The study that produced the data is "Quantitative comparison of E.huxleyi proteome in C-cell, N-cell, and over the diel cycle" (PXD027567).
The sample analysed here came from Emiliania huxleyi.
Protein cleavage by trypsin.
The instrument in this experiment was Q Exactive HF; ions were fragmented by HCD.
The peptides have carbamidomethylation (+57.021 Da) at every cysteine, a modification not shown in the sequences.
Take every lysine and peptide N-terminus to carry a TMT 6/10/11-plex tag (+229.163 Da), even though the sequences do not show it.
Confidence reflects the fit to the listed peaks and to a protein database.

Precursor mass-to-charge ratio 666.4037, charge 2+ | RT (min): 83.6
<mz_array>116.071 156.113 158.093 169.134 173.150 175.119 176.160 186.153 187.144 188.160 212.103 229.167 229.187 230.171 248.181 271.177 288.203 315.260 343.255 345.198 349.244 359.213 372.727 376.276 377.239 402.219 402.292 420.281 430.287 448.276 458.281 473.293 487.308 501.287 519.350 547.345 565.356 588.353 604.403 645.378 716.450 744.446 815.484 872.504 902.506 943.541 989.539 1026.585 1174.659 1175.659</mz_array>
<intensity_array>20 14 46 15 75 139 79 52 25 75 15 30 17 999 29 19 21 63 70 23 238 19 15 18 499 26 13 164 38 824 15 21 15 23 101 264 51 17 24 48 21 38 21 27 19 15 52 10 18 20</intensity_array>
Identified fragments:
ion	m/z
y1+	175.119
y2+	288.203
y10+	902.506
y11+	989.539
b1+	343.255
b2+	430.287
b3+	487.308
b4+	588.353
b5+	645.378
b6+	744.446
b7+	815.484
b8+	872.504
b9+	943.541
y1-NH3+	158.093
y2-NH3+	271.177
b10-H2O+	1026.585
a1+	315.260
a2+	402.292
a6+	716.450
whole tag	230.171
Candidate: LSGTGVAGATIR, fairly confident
Mods: only the fixed ones
Molecular formula: C54[13C]4H103N16[15N]O18
Mass error: +11.8 ppm
Explained intensity: 38%
Cleavages seen: 11 of 11
Measured neutral mass: 1330.793 Da
Order not shown by the fragments: none